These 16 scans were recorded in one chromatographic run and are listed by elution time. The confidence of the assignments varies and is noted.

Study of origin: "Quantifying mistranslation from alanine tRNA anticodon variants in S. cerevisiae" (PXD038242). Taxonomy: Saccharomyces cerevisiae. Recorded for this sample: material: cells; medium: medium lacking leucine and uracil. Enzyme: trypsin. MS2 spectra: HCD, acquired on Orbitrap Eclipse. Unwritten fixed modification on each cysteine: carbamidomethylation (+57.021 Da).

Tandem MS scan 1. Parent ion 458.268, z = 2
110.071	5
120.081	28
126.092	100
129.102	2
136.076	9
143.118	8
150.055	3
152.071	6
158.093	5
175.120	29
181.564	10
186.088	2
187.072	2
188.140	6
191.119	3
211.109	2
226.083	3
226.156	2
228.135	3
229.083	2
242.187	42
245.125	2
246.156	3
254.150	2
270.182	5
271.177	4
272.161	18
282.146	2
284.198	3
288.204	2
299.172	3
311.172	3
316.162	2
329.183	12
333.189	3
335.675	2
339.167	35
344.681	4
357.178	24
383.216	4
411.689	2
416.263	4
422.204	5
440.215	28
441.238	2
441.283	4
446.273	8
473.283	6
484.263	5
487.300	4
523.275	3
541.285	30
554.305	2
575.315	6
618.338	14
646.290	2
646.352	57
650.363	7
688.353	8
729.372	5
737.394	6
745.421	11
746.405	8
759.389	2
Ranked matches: {"K[Acetyl]VAELASR": "very strong"}
Fragment annotation:
Imm-K(ac)-NH3	126.092
a1+	143.118
y1-NH3+	158.093
y1+	175.120
a2+	242.187
y2-NH3+	245.125
LAS-H2O internal	254.150
b2+	270.182
LAS internal	272.161
y3-NH3+	316.162
y3+	333.189
y4+	446.273
y5+	575.315
y6+	646.352
y7+	745.421

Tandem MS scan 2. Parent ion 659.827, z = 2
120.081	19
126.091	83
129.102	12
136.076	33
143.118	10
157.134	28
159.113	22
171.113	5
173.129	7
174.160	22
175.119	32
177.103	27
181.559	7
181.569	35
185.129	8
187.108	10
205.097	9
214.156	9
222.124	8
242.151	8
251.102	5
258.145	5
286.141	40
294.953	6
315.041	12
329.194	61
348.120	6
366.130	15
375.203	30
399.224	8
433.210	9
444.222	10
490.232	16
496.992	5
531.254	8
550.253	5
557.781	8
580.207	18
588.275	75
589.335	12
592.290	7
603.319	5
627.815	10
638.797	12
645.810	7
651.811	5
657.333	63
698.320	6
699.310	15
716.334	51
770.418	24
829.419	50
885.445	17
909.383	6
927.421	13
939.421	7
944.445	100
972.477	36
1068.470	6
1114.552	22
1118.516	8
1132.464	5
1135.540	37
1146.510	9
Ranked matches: {"GFK[Acetyl]DLQGSDGPR": "very strong"}
Fragment annotation:
Imm-F	120.081
Imm-K(ac)-NH3	126.091
Imm-K(ac)	143.118
y1+	175.119
a2+	177.103
b2+	205.097
LQ-CO internal	214.156
LQ internal	242.151
K[Acetyl]D-CO internal	258.145
K[Acetyl]D internal	286.141
y3+	329.194
b3+	375.203
K[Acetyl]DL internal	399.224
FK[Acetyl]D internal	433.210
y4+	444.222
b4+	490.232
y5+	531.254
y10++	557.781
y6+	588.275
b5+	603.319
y7-H2O+	698.320
y7-NH3+	699.310
y7+	716.334
y8+	829.419
y9-NH3+	927.421
y9+	944.445
y10+	1114.552

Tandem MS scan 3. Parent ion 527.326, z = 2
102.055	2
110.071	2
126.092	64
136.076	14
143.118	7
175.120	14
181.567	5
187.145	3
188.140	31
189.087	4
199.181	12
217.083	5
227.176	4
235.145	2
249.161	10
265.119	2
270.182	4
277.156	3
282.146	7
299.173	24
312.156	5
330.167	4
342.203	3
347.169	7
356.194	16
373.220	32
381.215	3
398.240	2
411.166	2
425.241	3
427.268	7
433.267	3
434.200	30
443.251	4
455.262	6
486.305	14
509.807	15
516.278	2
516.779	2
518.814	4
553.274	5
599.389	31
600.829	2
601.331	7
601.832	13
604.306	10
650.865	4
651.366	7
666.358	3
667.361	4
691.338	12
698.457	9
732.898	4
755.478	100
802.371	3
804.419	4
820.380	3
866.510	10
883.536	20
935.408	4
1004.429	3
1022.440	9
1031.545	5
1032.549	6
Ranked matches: {"K[Acetyl]QGVLLPTR": "very strong"}
Fragment annotation:
Imm-K(ac)-NH3	126.092
a1+	143.118
y1+	175.120
LL-CO internal	199.181
LL internal	227.176
y4-NH3++	235.145
GVL internal	270.182
b2-NH3+	282.146
b2+	299.173
b3+	356.194
y3+	373.220
QGVL internal	398.240
a4+	427.268
y8-H2O++	433.267
b4+	455.262
y4+	486.305
precursor-NH3++	518.814
y5+	599.389
y6+	698.457
y7+	755.478
y8-NH3+	866.510
y8+	883.536

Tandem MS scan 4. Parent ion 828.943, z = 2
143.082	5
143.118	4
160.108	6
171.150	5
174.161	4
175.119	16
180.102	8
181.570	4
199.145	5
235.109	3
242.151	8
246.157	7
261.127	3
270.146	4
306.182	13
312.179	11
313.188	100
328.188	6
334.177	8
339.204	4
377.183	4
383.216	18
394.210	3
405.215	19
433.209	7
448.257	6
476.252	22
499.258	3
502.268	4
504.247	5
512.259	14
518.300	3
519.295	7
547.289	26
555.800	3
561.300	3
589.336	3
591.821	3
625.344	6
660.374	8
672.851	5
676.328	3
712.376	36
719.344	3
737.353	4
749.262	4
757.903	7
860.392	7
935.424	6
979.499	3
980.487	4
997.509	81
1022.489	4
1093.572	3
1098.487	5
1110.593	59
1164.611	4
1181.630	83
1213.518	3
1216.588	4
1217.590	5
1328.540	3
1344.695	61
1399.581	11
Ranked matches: {"AAK[Acetyl]YAIK[Acetyl]DSIEAHR": "strong"}
Fragment annotation:
b2+	143.082
Imm-K(ac)	143.118
y1+	175.119
YA internal	235.109
AK[Acetyl] internal	242.151
K[Acetyl]Y-CO internal	306.182
y2+	312.179
b3+	313.188
K[Acetyl]Y internal	334.177
y3+	383.216
AK[Acetyl]Y internal	405.215
a4+	448.257
b4+	476.252
y8++	499.258
y4+	512.259
K[Acetyl]YAI internal	518.300
a5+	519.295
b5+	547.289
y9++	555.800
y5+	625.344
b6+	660.374
y11++	672.851
y6+	712.376
y12++	757.903
y8-H2O+	979.499
y8-NH3+	980.487
y8+	997.509
y9-NH3+	1093.572
y9+	1110.593
y10-NH3+	1164.611
y10+	1181.630
y11+	1344.695

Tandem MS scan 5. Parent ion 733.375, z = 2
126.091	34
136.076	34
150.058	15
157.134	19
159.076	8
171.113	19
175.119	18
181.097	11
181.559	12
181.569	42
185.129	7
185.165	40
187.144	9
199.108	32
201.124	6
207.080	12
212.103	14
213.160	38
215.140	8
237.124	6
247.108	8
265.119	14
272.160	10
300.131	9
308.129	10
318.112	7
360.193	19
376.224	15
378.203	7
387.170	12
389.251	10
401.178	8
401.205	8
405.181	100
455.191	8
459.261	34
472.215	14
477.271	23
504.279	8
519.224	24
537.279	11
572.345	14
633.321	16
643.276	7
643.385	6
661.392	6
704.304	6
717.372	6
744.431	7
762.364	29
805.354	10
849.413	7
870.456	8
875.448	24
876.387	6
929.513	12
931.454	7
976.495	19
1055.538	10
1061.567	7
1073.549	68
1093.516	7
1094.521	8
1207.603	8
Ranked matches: {"VLYTIATGQNPTGM": "very strong"}
Fragment annotation:
Imm-Y	136.076
y1+	150.058
IA-CO internal	157.134
TG internal	159.076
PT-CO internal	171.113
PT-H2O internal	181.097
IA internal	185.129
a2+	185.165
TI-CO internal	187.144
PT internal	199.108
y2+	207.080
NP internal	212.103
b2+	213.160
TI internal	215.140
YT-CO internal	237.124
YT-H2O internal	247.108
YT internal	265.119
GQN internal	300.131
y3+	308.129
LYT-H2O internal	360.193
b3+	376.224
LYT internal	378.203
y4-H2O+	387.170
TGQN internal	401.178
y4+	405.181
b4-H2O+	459.261
b4+	477.271
y5+	519.224
b5-H2O+	572.345
b6-H2O+	643.385
b6+	661.392
y7+	704.304
b7-H2O+	744.431
y8+	805.354
y9+	876.387
b9-H2O+	929.513
b10+	1061.567

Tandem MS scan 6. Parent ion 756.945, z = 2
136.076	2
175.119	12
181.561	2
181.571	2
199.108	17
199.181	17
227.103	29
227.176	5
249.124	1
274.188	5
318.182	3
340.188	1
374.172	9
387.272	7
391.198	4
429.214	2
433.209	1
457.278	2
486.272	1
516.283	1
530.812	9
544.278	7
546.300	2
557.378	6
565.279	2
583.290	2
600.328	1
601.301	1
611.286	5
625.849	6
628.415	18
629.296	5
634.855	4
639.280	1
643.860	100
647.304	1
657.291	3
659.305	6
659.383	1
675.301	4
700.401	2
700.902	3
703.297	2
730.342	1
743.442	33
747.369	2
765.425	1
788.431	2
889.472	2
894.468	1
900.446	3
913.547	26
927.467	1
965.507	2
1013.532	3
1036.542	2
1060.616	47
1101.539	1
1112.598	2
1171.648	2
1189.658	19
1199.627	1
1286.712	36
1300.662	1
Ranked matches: {"LLPEFK[Acetyl]DAK[Acetyl]LVR": "strong"}
Fragment annotation:
y1+	175.119
PE-CO internal	199.108
a2+	199.181
PE internal	227.103
b2+	227.176
y2+	274.188
FK[Acetyl] internal	318.182
LPE internal	340.188
PEF internal	374.172
y3+	387.272
FK[Acetyl]D internal	433.209
y7++	457.278
y8++	530.812
PEFK[Acetyl] internal	544.278
y4+	557.378
y5+	628.415
y10-H2O++	634.855
y10++	643.860
PEFK[Acetyl]D internal	659.305
y11++	700.401
y11++ iso1	700.902
PEFK[Acetyl]DA internal	730.342
y6+	743.442
y7+	913.547
y8+	1060.616
y9-H2O+	1171.648
y9+	1189.658
y10+	1286.712

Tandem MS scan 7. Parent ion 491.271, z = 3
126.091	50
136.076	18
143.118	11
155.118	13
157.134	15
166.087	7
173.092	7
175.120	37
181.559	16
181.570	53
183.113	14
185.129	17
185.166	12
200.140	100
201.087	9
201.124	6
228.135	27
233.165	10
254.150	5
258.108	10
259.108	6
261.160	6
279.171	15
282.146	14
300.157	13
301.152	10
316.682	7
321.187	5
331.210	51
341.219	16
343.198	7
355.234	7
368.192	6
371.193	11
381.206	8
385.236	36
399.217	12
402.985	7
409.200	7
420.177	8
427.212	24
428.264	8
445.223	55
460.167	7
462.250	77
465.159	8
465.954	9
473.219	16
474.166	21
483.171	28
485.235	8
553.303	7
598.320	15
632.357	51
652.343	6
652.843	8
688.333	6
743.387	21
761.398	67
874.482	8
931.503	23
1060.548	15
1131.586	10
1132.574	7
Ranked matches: {"NIIAEGIEK[Acetyl]MGVR": "very strong"}
Fragment annotation:
Imm-K(ac)-NH3	126.091
Imm-K(ac)	143.118
IA-CO internal	157.134
AE-CO internal	173.092
y1+	175.120
IA internal	185.129
a2+	200.140
AE internal	201.087
b2+	228.135
AEG internal	258.108
EK[Acetyl]-H2O internal	282.146
EK[Acetyl] internal	300.157
y5++	316.682
y3+	331.210
b3+	341.219
IAEG internal	371.193
y6++	381.206
y4-NH3+	445.223
y4+	462.250
b6+	598.320
y5+	632.357
y6-H2O+	743.387
y6+	761.398
y7+	874.482
y8+	931.503
y9+	1060.548
y10+	1131.586

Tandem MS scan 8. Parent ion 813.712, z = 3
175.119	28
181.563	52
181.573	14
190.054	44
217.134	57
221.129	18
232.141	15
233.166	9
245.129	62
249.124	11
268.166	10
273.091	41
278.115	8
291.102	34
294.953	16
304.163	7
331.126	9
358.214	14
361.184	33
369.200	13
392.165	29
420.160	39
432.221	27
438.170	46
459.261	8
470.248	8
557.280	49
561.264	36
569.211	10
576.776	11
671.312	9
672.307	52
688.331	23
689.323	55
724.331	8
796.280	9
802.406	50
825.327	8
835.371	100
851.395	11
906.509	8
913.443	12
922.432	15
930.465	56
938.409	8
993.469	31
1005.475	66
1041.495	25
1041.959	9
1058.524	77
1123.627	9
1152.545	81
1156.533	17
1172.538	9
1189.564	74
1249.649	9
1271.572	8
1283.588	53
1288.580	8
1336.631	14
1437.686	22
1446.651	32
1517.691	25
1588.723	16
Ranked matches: {"PFITNDYAAYMFK[Acetyl]YDSTHGR": "very strong"}
Fragment annotation:
y1+	175.119
a2+	217.134
y2+	232.141
b2+	245.129
TND internal	331.126
b3+	358.214
y3+	369.200
b4+	459.261
y4+	470.248
y5+	557.280
y9++	576.776
b6-NH3+	671.312
y6+	672.307
b6+	688.331
y7+	835.371
b7+	851.395
b8+	922.432
b9+	993.469
y8+	1005.475
y9+	1152.545
b10+	1156.533
y10+	1283.588
y11+	1446.651
y12+	1517.691
y13+	1588.723

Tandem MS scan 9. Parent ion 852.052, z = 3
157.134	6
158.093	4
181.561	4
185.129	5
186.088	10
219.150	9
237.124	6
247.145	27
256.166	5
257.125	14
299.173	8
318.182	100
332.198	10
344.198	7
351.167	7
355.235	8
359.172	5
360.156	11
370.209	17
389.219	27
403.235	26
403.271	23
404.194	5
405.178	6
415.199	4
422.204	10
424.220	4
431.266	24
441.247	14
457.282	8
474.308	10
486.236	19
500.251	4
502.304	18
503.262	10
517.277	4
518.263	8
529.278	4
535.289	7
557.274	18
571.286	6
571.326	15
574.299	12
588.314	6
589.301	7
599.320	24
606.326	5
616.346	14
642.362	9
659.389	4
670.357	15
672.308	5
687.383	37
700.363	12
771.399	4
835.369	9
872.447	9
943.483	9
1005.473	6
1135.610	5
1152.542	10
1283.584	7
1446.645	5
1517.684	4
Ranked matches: {"DPFITNDYAAYMFK[Acetyl]YDSTHGR": "strong"}
Fragment annotation:
y1-NH3+	158.093
b3+	360.156
y5+	557.274
y6+	672.308
y7+	835.369
y8+	1005.473
y9+	1152.542
y10+	1283.584
y11+	1446.645
y12+	1517.684

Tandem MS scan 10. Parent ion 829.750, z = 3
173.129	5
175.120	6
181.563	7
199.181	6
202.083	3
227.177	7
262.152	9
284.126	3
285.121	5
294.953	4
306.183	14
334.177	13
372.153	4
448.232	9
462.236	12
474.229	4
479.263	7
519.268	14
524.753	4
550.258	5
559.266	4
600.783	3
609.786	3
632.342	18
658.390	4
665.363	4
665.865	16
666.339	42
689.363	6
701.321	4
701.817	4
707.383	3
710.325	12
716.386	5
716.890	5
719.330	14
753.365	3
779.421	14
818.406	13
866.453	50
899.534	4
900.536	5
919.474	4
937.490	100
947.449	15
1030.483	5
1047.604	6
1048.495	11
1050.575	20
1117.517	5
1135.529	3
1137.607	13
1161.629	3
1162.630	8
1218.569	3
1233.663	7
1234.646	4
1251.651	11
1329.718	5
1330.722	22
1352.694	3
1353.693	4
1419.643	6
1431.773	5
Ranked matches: {"K[Acetyl]YQK[Acetyl]GEETSTNSIASIFAWSR": "moderate", "[Acetyl]-KYQK[Acetyl]GEETSTNSIASIFAWSR": "very weak"}
Fragment annotation, assuming the first:
y1+	175.120
NS internal	202.083
y2+	262.152
a2+	306.183
b2+	334.177
y3+	448.232
b3+	462.236
b7++	474.229
y4+	519.268
b8++	524.753
b9-H2O++	559.266
b10-H2O++	609.786
b4+	632.342
y5+	666.339
b5+	689.363
b12-H2O++	710.325
b12++	719.330
y6+	779.421
b6+	818.406
y7+	866.453
y8-H2O+	919.474
y8+	937.490
b7+	947.449
b8-H2O+	1030.483
b8+	1048.495
y9+	1050.575
b9-H2O+	1117.517
b9+	1135.529
y10+	1137.607
b10-H2O+	1218.569
y11+	1251.651
y12+	1352.694
y12+ iso1	1353.693
b12-H2O+	1419.643

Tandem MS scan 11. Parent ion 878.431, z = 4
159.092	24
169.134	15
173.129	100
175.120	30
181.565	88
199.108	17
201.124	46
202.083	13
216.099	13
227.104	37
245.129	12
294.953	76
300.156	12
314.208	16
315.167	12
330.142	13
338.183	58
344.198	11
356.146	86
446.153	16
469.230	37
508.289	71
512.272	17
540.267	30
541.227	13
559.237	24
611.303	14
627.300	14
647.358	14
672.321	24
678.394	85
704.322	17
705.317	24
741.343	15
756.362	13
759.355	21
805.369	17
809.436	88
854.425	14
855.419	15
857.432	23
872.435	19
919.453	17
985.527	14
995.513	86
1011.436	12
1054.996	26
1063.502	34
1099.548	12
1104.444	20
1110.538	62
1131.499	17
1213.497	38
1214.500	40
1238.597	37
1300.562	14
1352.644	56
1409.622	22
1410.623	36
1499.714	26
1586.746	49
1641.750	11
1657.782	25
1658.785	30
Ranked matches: {"SILSNDEILNSQAPEELASFNQDWMK[Acetyl]K[Acetyl]YR": "strong"}
Fragment annotation:
Imm-W	159.092
a2+	173.129
y1+	175.120
PE-CO internal	199.108
b2+	201.124
SN internal	202.083
SQ internal	216.099
PE internal	227.104
b3+	314.208
LSN internal	315.167
NSQ internal	330.142
y2+	338.183
PEE internal	356.146
SNDE internal	446.153
PEEL internal	469.230
y3+	508.289
PEELA internal	540.267
PEELAS internal	627.300
y4+	678.394
b7-H2O+	741.343
b7+	759.355
y5+	809.436
b8-H2O+	854.425
b8-NH3+	855.419
b8+	872.435
b9+	985.527
y6+	995.513
y16-NH3++	1054.996
y16++	1063.502
y7+	1110.538
y8+	1238.597
y9+	1352.644
y10+	1499.714
y11+	1586.746
y12+	1657.782
y12+ iso1	1658.785

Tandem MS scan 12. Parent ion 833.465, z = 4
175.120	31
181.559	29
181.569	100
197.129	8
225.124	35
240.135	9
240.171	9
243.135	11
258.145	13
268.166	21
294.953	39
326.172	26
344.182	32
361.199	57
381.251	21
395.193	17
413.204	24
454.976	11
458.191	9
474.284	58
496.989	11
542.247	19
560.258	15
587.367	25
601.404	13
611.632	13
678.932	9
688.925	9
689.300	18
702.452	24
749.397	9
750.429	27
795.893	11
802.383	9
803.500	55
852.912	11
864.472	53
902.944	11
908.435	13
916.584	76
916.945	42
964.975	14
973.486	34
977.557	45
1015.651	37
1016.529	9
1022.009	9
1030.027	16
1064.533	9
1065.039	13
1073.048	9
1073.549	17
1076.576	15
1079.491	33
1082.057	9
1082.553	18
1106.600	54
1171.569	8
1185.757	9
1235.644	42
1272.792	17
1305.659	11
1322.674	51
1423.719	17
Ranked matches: no confident match

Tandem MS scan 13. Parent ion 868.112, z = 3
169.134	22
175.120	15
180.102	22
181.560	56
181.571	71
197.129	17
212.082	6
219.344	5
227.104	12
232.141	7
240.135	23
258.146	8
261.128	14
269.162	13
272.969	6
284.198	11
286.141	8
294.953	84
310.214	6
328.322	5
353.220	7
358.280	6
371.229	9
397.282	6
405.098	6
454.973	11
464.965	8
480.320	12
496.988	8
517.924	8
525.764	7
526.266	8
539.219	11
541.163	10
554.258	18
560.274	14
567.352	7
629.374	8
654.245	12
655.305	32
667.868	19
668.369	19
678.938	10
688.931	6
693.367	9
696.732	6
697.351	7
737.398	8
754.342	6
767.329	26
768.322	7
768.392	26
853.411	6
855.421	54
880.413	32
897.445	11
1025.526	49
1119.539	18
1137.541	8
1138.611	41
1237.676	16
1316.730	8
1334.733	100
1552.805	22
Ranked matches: {"LM[Oxidation]YDDLLK[Acetyl]SMPVLK[Acetyl]SLTTYDR": "strong"}
Fragment annotation:
y1+	175.120
b2-CH4SO+	197.129
K[Acetyl]S-H2O internal	240.135
K[Acetyl]S internal	258.146
b2+	261.128
LK[Acetyl] internal	284.198
PVL internal	310.214
LK[Acetyl]S-H2O internal	353.220
LK[Acetyl]S internal	371.229
LLK[Acetyl] internal	397.282
PVLK[Acetyl] internal	480.320
b8++	525.764
b8++ iso1	526.266
b4+	539.219
M[Oxidation]YDD internal	541.163
y4+	554.258
b9-H2O++	560.274
PVLK[Acetyl]S internal	567.352
b5+	654.245
y5+	655.305
y11++	667.868
y11++ iso1	668.369
b6+	767.329
y6+	768.392
y7+	855.421
b7+	880.413
y8+	1025.526
b9-H2O+	1119.539
b9+	1137.541
y9+	1138.611
y10+	1237.676
y11-H2O+	1316.730
y11+	1334.733
y13+	1552.805

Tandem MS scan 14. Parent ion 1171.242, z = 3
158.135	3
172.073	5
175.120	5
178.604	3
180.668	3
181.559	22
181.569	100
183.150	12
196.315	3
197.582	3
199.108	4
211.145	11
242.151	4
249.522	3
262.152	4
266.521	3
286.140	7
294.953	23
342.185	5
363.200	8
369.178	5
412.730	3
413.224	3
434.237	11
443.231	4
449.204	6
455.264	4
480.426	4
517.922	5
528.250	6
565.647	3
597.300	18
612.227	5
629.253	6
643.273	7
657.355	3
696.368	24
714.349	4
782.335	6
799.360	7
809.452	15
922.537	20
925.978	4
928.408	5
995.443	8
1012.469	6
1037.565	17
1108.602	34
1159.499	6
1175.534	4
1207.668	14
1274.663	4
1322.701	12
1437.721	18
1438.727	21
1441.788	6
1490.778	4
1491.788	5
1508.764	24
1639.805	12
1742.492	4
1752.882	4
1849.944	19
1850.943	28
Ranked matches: {"GNEEQAK[Acetyl]NVYK[Acetyl]DTTPLMADDVADLIVYATSR": "strong"}
Fragment annotation:
b2+	172.073
y1+	175.120
PL-CO internal	183.150
TP internal	199.108
PL internal	211.145
AK[Acetyl] internal	242.151
y2+	262.152
K[Acetyl]D internal	286.140
PLM internal	342.185
y3+	363.200
PLMA internal	413.224
y4+	434.237
TPLM internal	443.231
YK[Acetyl]D internal	449.204
AK[Acetyl]NV internal	455.264
PLMAD internal	528.250
y5+	597.300
b6-NH3+	612.227
b6+	629.253
PLMADD internal	643.273
y6+	696.368
b7-NH3+	782.335
b7+	799.360
y7+	809.452
y8+	922.537
b9-NH3+	995.443
b9+	1012.469
y9+	1037.565
y10+	1108.602
b10+	1175.534
y11+	1207.668
y12+	1322.701
y13+	1437.721
y13+ iso1	1438.727
y14+	1508.764
y15+	1639.805
y16+	1752.882
y17+	1849.944
y17+ iso1	1850.943

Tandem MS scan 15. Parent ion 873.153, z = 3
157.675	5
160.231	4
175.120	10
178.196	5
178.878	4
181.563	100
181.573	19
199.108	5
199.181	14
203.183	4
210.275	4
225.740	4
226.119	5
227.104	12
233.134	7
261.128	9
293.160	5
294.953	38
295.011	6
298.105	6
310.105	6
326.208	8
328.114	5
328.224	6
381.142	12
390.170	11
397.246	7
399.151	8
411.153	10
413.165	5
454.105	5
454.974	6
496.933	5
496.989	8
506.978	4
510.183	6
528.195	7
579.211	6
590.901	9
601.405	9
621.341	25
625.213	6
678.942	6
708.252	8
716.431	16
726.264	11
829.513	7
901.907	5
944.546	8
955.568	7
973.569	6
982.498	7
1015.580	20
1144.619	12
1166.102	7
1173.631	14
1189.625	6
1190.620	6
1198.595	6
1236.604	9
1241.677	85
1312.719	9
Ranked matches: {"LIFGTIASK[Acetyl]MSLAPEADLDSLIIR isolated at M+1": "strong"}
Fragment annotation:
y1+	175.120
a2+	199.181
PEAD internal	413.165
y5+	601.405
y11++	621.341
b7+	716.431
y7+	829.513
y8+	944.546
b9-H2O+	955.568
b9+	973.569
y9+	1015.580
y10+	1144.619
b11-H2O+	1173.631
y11+	1241.677
y12+	1312.719

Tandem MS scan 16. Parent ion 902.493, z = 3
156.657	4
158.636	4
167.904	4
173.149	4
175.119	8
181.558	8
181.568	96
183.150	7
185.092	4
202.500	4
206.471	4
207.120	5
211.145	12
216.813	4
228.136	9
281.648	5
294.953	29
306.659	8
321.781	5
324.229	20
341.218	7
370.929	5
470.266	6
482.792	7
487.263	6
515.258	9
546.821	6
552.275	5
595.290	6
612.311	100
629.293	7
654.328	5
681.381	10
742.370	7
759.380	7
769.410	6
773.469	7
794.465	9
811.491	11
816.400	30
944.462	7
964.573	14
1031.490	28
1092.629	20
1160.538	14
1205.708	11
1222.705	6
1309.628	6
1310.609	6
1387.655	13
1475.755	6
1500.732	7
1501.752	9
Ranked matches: {"PLIIEDLK[Acetyl]QILNLESQGFPPNER": "very strong"}
Fragment annotation:
y1+	175.119
a2+	183.150
b2+	211.145
LN internal	228.136
y5++	306.659
b3+	324.229
ILN internal	341.218
b8++	482.792
y4+	515.258
b9++	546.821
y5-NH3+	595.290
y5+	612.311
b6+	681.381
y13-NH3++	742.370
y6+	759.380
b13++	773.469
b7+	794.465
y7+	816.400
y8+	944.462
b8+	964.573
y9+	1031.490
b9+	1092.629
y10+	1160.538
b10+	1205.708
y12+	1387.655
y13+	1500.732